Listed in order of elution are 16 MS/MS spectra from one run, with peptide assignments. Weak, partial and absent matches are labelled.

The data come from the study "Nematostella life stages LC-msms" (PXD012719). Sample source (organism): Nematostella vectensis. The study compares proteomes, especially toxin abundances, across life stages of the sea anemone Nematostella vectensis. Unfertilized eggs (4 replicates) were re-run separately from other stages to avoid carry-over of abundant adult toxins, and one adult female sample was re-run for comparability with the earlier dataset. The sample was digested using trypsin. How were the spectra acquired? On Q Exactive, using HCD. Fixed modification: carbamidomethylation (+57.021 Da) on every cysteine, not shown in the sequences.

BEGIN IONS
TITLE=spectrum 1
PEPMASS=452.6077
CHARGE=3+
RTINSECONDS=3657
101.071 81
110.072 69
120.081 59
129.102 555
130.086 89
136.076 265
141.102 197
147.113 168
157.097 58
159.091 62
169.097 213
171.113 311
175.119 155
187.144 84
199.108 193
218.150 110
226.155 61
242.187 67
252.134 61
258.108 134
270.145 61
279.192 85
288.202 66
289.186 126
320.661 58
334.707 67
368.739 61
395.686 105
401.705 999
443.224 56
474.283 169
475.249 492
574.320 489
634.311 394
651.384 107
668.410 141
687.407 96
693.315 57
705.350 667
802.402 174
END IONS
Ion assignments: y1 (147.113), y2 (218.150), y3 (289.186), y5 (475.249), y6 (574.320), y7 (687.407), b2 (242.187), b6 (668.410), b6 2+ (334.707), y1-H2O (129.102), y1-NH3 (130.086), b6-NH3 (651.384), internal GEA (258.108), immonium Q (101.071)
Candidate sequences:
* LKLANQLVGEAAK via the M+1 peak (99%)
Order taken from the database: L1-K2, L3-Q6, G9-E10

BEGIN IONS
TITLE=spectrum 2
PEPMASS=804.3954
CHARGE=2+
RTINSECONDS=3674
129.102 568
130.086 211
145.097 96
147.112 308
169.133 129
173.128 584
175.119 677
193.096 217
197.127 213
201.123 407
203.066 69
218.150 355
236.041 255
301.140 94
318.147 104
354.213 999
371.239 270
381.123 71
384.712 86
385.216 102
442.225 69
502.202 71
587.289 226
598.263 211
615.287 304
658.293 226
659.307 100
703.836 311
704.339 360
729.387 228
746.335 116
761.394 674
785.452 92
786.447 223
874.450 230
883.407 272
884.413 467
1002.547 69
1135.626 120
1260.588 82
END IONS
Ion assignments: y1 (147.112), y2 (218.150), y6 (704.339), y8 (874.450), y9 (1002.547), y13 2+ (703.836), b2 (201.123), b12 (1260.588), y1-H2O (129.102), y1-NH3 (130.086), a2 (173.128)
Candidate sequences:
* SLSDSDKGLLEDEAK via the M+1 peak (99%)
Order taken from the database: S1-L2, S3-D6, G8-L9, L10-D12

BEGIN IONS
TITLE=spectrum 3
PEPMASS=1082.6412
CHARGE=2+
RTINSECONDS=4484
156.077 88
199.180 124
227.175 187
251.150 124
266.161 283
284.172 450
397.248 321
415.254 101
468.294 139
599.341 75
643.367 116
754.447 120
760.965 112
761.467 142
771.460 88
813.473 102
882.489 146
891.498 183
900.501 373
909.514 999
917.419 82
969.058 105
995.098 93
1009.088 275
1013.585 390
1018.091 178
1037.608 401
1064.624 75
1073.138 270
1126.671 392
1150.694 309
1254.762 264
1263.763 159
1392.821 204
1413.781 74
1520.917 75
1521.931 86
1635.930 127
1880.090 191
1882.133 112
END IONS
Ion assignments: y2 (284.172), y3 (397.248), y4 (468.294), y9 (909.514), y10 (1037.608), y11 (1150.694), y12 (1263.763), y13 (1392.821), y14 (1520.917), y14 2+ (760.965), y15 (1635.930), y18 2+ (969.058), b2 (227.175), b4 (415.254), b6 (643.367), b7 (771.460), b8 (900.501), b9 (1013.585), b10 (1126.671), b11 (1254.762), b18 (1880.090), b19 2+ (1009.088), y2-H2O (266.161), y9-H2O (891.498), b8-H2O (882.489), a2 (199.180), p-H2O 2+ (1073.138), internal LH (251.150), y14 2+ isotope (761.467), y14 isotope (1521.931)
Candidate sequences:
* ILSTIDKELLKPSASVALHK via the M+1 peak (99%)
Order taken from the database: S3-T4, P12-V16

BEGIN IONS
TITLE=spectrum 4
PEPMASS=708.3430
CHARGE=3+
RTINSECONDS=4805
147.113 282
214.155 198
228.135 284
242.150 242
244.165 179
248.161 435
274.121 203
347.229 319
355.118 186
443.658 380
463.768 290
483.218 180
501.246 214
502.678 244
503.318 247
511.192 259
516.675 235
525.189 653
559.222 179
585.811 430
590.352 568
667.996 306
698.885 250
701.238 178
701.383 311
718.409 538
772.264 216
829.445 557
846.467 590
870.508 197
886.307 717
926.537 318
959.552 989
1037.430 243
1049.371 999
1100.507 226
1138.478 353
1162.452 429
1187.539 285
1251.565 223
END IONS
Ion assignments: y1 (147.113), y2 (248.161), y3 (347.229), y5 (503.318), y6 (590.352), y7 (718.409), y8 (846.467), y9 (959.552), b3 (355.118), b6 (772.264), b7 (886.307), b7 2+ (443.658), b8 (1049.371), b8 2+ (525.189), b9 (1162.452), y7-NH3 (701.383), y8-NH3 (829.445), b8-NH3 2+ (516.675), internal IQ-CO (214.155), internal IQ (242.150)
Candidate sequences:
* CGHWCANYIIQQSGVVTK via the M+2 peak (99%)
Order taken from the database: C1-H3, W4-A6, G14-V15

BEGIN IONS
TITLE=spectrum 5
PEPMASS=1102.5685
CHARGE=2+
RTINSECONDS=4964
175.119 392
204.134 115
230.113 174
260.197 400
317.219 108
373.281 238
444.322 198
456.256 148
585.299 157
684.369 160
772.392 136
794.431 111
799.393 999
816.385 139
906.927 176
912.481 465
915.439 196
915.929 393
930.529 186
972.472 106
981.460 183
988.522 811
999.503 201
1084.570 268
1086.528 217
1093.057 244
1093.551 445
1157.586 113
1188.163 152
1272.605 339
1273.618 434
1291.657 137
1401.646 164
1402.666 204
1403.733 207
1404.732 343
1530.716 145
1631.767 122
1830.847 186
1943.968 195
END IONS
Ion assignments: y2 (260.197), y3 (373.281), y4 (444.322), y8 (930.529), y13 (1403.733), b4 (456.256), b5 (585.299), b6 (684.369), b7 (799.393), b8 (912.481), b9 (999.503), b11 (1157.586), b12 (1272.605), b13 (1401.646), b17 2+ (915.439), y12-NH3 (1273.618), b17-NH3 2+ (906.927), p-NH3 2+ (1093.057), internal QT (230.113), p-NH3 2+ isotope (1093.551), y13 isotope (1404.732)
Candidate sequences:
* AIRDEVDISGTDEQTQALLK via the M+2 peak (70%)
* AIRDEVDISGTDEQ(deam)TQALLK via the M+1 peak (30%)
The extra dalton could be deamidation or an isotope peak.

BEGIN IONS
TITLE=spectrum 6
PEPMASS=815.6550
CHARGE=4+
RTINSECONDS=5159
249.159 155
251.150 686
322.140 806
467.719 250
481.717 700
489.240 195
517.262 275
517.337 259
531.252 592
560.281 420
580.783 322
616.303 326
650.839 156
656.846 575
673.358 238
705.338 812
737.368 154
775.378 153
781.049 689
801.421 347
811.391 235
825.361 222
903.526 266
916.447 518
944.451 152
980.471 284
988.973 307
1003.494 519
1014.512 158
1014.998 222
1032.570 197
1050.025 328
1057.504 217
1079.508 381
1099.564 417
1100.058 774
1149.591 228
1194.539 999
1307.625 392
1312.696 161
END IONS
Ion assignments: y6 3+ (249.159), y8 (903.526), y9 (1032.570), y11 2+ (650.839), y17 2+ (1014.512), y18 2+ (1050.025), y19 2+ (1099.564), y27 3+ (1003.494), b2 (251.150), b8 (825.361), b9 2+ (481.717), b10 2+ (531.252), b11 2+ (580.783), b12 2+ (616.303), b14 2+ (737.368), y19 2+ isotope (1100.058)
Candidate sequences:
* HLAANTGCHVVALELQEDMHESAIDLTKR via the M+1 peak (85%)
* other (15%)
Order taken from the database: H1-L2, A3-C8, L13-E14, L15-D18, M19-H20, S22-A23, I24-R29

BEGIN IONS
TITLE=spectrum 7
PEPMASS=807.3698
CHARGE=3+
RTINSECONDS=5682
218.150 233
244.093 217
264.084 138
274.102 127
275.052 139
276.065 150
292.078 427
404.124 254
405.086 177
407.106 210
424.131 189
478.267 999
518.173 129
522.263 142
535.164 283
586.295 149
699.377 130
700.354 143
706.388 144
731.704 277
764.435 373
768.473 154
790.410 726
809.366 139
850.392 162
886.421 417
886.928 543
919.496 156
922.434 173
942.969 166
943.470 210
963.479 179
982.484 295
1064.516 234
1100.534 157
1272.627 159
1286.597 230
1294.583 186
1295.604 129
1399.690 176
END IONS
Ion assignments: y2 (218.150), y4 (478.267), y7 (850.392), y8 (963.479), y9 (1100.534), y10 2+ (586.295), y11 (1286.597), y12 (1399.690), y12 2+ (700.354), y16 2+ (886.421), y17 2+ (942.969), y19 2+ (1064.516), b2 (292.078), b3 (407.106), b4 (535.164), a2 (264.084), internal DQ (244.093), internal SDA (274.102), internal CD (276.065), internal CDQ (404.124), y16 2+ isotope (886.928), y17 2+ isotope (943.470)
Candidate sequences:
* MCDQISDAVLDAHLEQDPYAK via the M+1 peak (99%)
Order taken from the database: M1-C2, S6-V9, E15-D17, P18-Y19, A20-K21

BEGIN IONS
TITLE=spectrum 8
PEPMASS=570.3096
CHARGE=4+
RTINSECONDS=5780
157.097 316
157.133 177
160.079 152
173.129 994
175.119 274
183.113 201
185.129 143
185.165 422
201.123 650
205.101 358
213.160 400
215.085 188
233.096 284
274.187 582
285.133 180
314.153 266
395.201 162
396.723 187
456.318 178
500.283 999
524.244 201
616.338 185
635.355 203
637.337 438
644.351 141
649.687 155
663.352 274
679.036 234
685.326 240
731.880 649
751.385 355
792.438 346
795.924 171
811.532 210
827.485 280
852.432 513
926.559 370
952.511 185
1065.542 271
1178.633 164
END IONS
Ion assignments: nothing assigned
Candidate sequences: unidentified

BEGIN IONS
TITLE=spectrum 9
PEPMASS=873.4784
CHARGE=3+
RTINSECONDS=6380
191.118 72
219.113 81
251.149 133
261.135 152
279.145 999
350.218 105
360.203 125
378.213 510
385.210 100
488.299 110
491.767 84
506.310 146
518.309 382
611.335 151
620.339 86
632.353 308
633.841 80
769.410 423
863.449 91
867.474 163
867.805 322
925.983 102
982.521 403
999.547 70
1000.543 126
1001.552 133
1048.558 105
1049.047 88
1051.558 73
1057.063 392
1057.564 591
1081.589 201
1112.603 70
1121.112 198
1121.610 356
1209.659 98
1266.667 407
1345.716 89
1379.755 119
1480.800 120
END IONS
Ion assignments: y4 (518.309), y5 (632.353), y6 (769.410), y6 2+ (385.210), y8 (982.521), y8 2+ (491.767), y9 (1081.589), y10 (1209.659), y11 (1266.667), y11 2+ (633.841), y12 (1379.755), y13 (1480.800), y19 2+ (1057.063), y20 2+ (1121.112), b2 (279.145), b3 (378.213), b4 (506.310), b11 2+ (620.339), y19-NH3 2+ (1048.558), y20-NH3 2+ (1112.603), b2-H2O (261.135), b3-H2O (360.203), b4-H2O (488.299), b10-NH3 (1121.610), b11-H2O 2+ (611.335), a2 (251.149), a3 (350.218), p-H2O 3+ (867.474), p-NH3 3+ (867.805), y19 2+ isotope (1057.564)
Candidate sequences:
* (fo)-LHVKPSISTFTLGQVNVHNPFVR (85%)
* other (15%)
Order taken from the database: L1-H2, P5-F10, N16-V17, P20-R23

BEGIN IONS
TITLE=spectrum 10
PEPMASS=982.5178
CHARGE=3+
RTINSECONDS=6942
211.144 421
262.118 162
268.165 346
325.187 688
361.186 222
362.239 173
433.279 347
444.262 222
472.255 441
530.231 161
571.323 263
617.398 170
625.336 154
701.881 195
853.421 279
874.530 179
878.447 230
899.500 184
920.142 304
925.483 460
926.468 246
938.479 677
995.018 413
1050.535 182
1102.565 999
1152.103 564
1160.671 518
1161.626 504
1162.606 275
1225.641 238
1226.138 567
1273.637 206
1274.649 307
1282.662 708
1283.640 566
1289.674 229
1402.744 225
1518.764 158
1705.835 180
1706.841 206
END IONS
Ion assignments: y3 (362.239), y4 (433.279), y6 (617.398), y8 (874.530), y11 (1161.626), y12 (1289.674), y13 (1402.744), y13 2+ (701.881), y16 (1705.835), y16 2+ (853.421), y18 2+ (938.479), y19 2+ (995.018), y21 2+ (1102.565), y22 2+ (1152.103), y23 2+ (1225.641), y24 2+ (1282.662), y26 3+ (925.483), b3 (268.165), y20-NH3 2+ (1050.535), y24-H2O 2+ (1273.637), b6-NH3 (625.336), b25-NH3 2+ (1283.640), internal LP (211.144), internal NF (262.118), internal PIN (325.187), internal NFV (361.186), internal PINF (472.255), internal PINFV (571.323), y23 2+ isotope (1226.138), y16 isotope (1706.841)
Candidate sequences:
* GLPINFVSQLGLGMDIQGDDEKAIASKK via the M+1 peak (98%)
Order taken from the database: G1-L2, S8-Q9, G11-L12, G13-D15, G18-D20, E21-K22, A23-I24, S26-K28

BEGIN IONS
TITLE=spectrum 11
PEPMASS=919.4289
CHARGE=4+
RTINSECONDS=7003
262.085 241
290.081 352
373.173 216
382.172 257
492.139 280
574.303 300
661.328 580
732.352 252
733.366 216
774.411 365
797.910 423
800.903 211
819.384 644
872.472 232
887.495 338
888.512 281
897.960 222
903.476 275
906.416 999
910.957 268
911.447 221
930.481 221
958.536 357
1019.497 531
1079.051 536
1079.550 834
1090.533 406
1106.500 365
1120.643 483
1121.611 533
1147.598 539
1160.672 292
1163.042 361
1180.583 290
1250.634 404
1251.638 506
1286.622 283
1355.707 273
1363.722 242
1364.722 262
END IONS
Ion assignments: y6 (732.352), y7 (819.384), y8 (906.416), y9 (1019.497), y10 (1090.533), b22 2+ (1106.500), b23 2+ (1163.042), b12-NH3 2+ (574.303), internal SIGD (373.173)
Candidate sequences:
* VISIGDVSGAHKGNESQDACDAIMQALSSEEDIAR via the M+1 peak (40%)
* VISIGDVSGAHKGNESQDACDAIMQ(deam)ALSSEEDIAR (15%)
* VISIGDVSGAHKGN(deam)ESQDACDAIMQALSSEEDIAR (5%)
* other (40%)
The extra dalton could be deamidation or an isotope peak.

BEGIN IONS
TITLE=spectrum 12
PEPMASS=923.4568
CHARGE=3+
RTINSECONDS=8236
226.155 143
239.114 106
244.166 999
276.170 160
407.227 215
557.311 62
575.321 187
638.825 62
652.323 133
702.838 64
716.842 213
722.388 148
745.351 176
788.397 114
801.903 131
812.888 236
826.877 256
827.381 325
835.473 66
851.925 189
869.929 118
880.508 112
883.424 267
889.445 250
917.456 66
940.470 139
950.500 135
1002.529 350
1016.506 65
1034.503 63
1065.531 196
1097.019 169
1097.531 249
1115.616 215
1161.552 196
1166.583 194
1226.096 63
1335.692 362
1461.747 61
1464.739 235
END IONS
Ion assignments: y2 (244.166), y3 (407.227), y6 (788.397), y7 (889.445), y8 (1002.529), y9 (1115.616), y11 (1335.692), y12 (1464.739), y14 2+ (851.925), y18 2+ (1097.019), y19 2+ (1161.552), b5 (575.321), b6 (722.388), b7 (835.473), b8 (950.500), b9 (1065.531), b10 (1166.583), b11 2+ (652.323), b12 2+ (716.842), b13 2+ (745.351), b14 2+ (826.877), b15 2+ (883.424), y2-H2O (226.155), b5-H2O (557.311), p-NH3 3+ (917.456), internal TH (239.114), internal FK (276.170), b14 2+ isotope (827.381)
Candidate sequences:
* LGFKEFLDDTHEGYIITSFFYPK via the M+1 peak (99%)
Order taken from the database: L1-K4, S18-F20, P22-K23

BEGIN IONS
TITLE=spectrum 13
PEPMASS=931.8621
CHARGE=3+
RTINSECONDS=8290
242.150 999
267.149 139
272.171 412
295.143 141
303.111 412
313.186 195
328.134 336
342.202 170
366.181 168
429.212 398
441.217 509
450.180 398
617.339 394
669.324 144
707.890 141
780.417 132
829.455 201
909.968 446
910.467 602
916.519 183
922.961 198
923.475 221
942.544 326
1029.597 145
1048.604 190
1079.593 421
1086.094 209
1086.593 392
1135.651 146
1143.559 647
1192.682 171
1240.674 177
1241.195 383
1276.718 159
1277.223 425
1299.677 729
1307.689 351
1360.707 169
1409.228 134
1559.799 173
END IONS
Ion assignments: y10 (1048.604), y11 (1135.651), y14 (1559.799), y14 2+ (780.417), y20 2+ (1086.094), b2 (242.150), b3 (313.186), b17 2+ (916.519), y20 2+ isotope (1086.593)
Candidate sequences:
* IQAPLVGVQTLLTWHSSYPLLAVASK via the M+1 peak (65%)
* IQAPLVGVQ(deam)TLLTWHSSYPLLAVASK (20%)
The extra dalton could be deamidation or an isotope peak.

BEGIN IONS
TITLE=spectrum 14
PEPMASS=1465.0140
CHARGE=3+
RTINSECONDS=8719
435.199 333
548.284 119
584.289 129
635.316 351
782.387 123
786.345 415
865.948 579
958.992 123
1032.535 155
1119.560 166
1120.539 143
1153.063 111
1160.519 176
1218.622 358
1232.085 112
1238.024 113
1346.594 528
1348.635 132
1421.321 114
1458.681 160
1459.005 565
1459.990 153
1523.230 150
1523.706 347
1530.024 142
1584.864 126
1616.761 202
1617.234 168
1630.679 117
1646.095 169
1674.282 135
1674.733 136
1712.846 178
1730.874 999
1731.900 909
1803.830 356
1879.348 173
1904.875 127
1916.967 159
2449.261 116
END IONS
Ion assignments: y3 (435.199), y4 (548.284), y5 (635.316), y6 (782.387), y8 (1032.535), y9 (1119.560), y10 (1218.622), y15 (1730.874), y15 2+ (865.948), y16 (1916.967), y16 2+ (958.992), y25 2+ (1523.706), y26 2+ (1616.761), y27 2+ (1674.282), y29 2+ (1803.830), y31 2+ (1904.875), b5 (584.289), b7 (786.345), b10 (1160.519), b11 (1346.594), b31 2+ (1879.348), y15-H2O (1712.846), p-H2O 3+ (1458.681), p-NH3 3+ (1459.005)
Candidate sequences:
* MPQNLSDMKDWPGEWICEEQ(deam)WPSTNIVSHLFSLCQK via the M+1 peak (75%)
* MPQNLSDMKDWPGEWICEEQWPSTNIVSHLFSLCQK via the M+2 peak (15%)
The extra dalton could be deamidation or an isotope peak.

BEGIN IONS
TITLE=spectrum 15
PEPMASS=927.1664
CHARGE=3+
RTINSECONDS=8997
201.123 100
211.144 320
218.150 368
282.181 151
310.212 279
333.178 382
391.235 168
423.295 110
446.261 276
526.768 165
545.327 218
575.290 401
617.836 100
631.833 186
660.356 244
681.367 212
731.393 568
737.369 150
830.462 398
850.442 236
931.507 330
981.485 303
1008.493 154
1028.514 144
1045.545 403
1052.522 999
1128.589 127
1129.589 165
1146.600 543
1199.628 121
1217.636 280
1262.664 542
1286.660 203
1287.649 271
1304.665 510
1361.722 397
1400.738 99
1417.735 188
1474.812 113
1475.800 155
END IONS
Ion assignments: y2 (218.150), y3 (333.178), y4 (446.261), y5 (545.327), y6 (660.356), y7 (731.393), y8 (830.462), y9 (931.507), y10 (1045.545), y11 (1146.600), y12 (1217.636), y13 (1304.665), y14 (1417.735), b6 (737.369), b7 (850.442), b8 (981.485), b9 (1052.522), b9 2+ (526.768), b10 2+ (575.290), b11 (1262.664), b11 2+ (631.833), b12 (1361.722), b12 2+ (681.367), b13 (1474.812), y2-NH3 (201.123), y10-NH3 (1028.514), y11-H2O (1128.589), y12-H2O (1199.628), y13-H2O (1286.660), y13-NH3 (1287.649), y14-NH3 (1400.738), internal PL (211.144), internal APL (282.181), internal PLV (310.212), internal PLVL (423.295), y11-H2O isotope (1129.589)
Candidate sequences:
* KFEQGFIMAPLVLSATNTVADVIDAK via the M+1 peak (99%)
Order taken from the database: K1-F6, A25-K26

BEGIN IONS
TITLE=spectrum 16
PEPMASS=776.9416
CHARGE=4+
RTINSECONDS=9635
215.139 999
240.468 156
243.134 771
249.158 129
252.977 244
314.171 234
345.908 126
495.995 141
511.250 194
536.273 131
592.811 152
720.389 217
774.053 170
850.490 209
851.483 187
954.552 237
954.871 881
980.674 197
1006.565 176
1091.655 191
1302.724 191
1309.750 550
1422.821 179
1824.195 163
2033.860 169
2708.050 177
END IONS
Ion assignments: y4 (511.250), y7 (850.490), y9 (1091.655), y11 (1309.750), y12 (1422.821), y25 3+ (954.552), b2 (243.134), b3 (314.171), y6-NH3 (720.389), a2 (215.139)
Candidate sequences:
* LEAALIPFRDFASLHLFALQLLINSYK via the M+1 peak (90%)
Order taken from the database: L1-E2, A4-H15, F17-A18, L19-Q20, N24-K27